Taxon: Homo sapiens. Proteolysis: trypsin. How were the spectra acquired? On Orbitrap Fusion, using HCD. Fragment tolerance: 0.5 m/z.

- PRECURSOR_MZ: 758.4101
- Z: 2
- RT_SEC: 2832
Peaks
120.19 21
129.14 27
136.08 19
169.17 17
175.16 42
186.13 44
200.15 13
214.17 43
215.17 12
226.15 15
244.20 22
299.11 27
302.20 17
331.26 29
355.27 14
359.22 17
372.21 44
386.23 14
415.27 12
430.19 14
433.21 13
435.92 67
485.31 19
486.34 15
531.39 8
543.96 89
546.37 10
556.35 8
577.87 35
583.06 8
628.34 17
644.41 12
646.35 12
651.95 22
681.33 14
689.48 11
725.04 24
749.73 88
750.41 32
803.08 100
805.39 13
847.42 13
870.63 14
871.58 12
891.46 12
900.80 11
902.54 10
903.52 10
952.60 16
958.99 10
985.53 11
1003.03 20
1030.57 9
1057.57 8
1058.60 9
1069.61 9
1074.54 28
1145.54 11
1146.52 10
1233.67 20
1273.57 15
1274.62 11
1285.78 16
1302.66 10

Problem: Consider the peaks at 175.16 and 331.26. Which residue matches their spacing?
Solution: Gap 156.10: arginine (R), residue mass 156.10.

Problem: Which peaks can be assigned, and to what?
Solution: 543.96 is y9++ | 749.73 is parent-H2O++ | 435.92 is y7++ | 186.13 is a2 | 214.17 is b2 | 175.16 is y1 | 331.26 is y2 | 651.95 is y11++ | 628.34 is b6-H2O | 1285.78 is y11-NH3 | 870.63 is y7 | 430.19 is b4 | 644.41 is y5 | 646.35 is b6 | 985.53 is y8 | 1302.66 is y11 | 1069.61 is y9-NH3 | 556.35 is y4-NH3 | 531.39 is b5

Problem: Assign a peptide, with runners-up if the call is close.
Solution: NVTDTDILALERR
P(correct): 0.99
Next best: -

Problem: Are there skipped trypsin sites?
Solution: 1 missed: after R12.